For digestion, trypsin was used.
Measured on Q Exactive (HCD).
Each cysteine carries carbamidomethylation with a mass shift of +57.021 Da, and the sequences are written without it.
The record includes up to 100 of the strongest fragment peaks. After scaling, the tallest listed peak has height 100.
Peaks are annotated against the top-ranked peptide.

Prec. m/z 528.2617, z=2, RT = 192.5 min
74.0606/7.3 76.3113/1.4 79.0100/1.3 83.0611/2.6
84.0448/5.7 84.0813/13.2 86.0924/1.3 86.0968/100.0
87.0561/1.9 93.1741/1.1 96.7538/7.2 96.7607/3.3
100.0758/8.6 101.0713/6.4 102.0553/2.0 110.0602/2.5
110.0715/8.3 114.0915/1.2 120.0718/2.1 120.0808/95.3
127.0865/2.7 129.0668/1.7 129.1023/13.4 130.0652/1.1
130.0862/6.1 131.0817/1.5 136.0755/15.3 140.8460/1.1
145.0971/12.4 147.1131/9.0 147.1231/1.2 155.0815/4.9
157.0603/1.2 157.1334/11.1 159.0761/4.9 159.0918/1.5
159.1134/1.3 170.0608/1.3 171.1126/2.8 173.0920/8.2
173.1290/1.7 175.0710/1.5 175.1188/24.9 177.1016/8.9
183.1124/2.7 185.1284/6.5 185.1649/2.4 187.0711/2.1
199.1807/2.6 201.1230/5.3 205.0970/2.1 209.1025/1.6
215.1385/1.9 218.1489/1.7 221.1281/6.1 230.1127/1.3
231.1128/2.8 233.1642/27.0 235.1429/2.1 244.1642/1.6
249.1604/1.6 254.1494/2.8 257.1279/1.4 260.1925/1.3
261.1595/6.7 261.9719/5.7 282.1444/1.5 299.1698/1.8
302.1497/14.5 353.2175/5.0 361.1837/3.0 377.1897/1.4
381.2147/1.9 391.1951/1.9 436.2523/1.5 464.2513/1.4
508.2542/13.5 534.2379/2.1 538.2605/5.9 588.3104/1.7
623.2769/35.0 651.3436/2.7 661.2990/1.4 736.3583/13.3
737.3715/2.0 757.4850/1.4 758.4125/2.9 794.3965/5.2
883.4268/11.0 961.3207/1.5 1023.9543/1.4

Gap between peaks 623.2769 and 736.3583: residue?
gap=113.0814; residue=leucine or isoleucine (L/I); residue mass=113.0841

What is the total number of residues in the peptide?
9 residues.

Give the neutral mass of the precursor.
Neutral mass = 2 × (m/z − 1.00728) = 1054.509 Da.

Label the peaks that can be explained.
175.1188 (y1), 361.1837 (y3), 508.2542 (y4), 623.2769 (y5), 736.3583 (y6), 883.4268 (y7), 173.0920 (b2), 155.0815 (b2-H2O), 302.1497 (b3-H2O), 145.0971 (a2), 159.0761 (internal-AD-CO), 187.0711 (internal-AD), 233.1642 (internal-FI-CO), 261.1595 (internal-FI), 74.0606 (imm(T)), 86.0968 (imm(L/I)), 120.0808 (imm(F))

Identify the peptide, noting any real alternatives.
ATFIDFADR
Confidence in the match: 0.99
Other possibilities: none

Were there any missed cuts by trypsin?
There are none.

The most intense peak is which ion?
Peak m/z 86.0968 -> imm(L/I): the immonium ion of leucine or isoleucine.

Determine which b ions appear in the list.
b2.

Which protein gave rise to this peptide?
PX domain-containing protein (TRIADDRAFT_29364, B3S4Z3, Trichoplax adhaerens), residues 330 to 338.